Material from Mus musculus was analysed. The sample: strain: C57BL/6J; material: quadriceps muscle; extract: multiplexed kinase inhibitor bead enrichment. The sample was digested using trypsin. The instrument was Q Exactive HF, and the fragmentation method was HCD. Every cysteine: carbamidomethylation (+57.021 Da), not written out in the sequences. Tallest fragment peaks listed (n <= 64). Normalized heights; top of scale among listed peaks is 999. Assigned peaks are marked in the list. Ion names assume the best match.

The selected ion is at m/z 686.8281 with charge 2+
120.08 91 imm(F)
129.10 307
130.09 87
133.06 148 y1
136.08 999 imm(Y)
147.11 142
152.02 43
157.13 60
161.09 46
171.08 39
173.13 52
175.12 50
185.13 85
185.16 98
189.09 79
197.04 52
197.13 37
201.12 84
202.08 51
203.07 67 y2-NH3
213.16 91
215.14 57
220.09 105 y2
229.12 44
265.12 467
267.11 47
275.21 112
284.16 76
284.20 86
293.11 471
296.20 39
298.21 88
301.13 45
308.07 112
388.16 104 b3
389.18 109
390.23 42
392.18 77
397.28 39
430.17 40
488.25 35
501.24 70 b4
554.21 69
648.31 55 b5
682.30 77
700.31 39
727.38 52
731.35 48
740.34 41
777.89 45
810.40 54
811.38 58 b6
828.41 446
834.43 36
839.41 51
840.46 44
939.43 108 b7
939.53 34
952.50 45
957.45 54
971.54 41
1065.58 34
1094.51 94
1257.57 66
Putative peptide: SYHIFYQITSN 0.90
Modifications: none
Calculated monoisotopic mass: 1371.6459 Da
Error: -3.1 ppm
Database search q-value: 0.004
Peptide ends: one end was not made by the enzyme